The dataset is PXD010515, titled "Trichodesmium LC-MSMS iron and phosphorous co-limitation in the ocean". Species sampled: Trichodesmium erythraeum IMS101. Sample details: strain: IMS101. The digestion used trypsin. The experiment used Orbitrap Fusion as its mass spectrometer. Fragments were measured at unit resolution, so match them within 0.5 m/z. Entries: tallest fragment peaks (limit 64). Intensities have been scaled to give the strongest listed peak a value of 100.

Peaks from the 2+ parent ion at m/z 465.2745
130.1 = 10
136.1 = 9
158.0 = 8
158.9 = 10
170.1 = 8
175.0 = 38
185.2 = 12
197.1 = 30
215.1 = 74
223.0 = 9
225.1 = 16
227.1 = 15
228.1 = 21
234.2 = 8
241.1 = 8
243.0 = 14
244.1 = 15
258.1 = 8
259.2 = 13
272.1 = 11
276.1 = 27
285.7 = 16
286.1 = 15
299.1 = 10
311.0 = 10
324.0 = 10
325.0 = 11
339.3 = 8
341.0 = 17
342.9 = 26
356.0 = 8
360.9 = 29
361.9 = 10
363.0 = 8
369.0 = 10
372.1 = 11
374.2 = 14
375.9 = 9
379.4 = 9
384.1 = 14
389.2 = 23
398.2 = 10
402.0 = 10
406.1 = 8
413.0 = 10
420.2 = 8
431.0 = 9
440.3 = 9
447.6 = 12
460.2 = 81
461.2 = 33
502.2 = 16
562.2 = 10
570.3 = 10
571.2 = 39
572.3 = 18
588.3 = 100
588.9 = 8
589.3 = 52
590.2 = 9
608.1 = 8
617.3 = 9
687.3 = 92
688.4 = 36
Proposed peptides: {"ELVQAITR": "99%"}
Mods: none
Molecular formula: C40H72N12O13
Monoisotopic mass: 928.5342 Da
Precursor mass error: +0.3 ppm
Intensity explained: 51%
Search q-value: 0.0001
Protein match: Large ribosomal subunit protein uL4 (rplD, Q110A8)
Position in protein: 138-145
Measured neutral mass: 928.534 Da
Order not shown by the fragments: E1-L2
Fragment annotation: {"y1-NH3+": 158.0, "y1+": 175.0, "a2+": 215.1, "b2-H2O+": 225.1, "b2+": 243.0, "y2-H2O+": 258.1, "y2+": 276.1, "y3-NH3+": 372.1, "y3+": 389.2, "y4+": 460.2, "y4+ 13C": 461.2, "y5-H2O+": 570.3, "y5-NH3+": 571.2, "y5-NH3+ 13C": 572.3, "y5+": 588.3, "y6+": 687.3, "y6+ 13C": 688.4}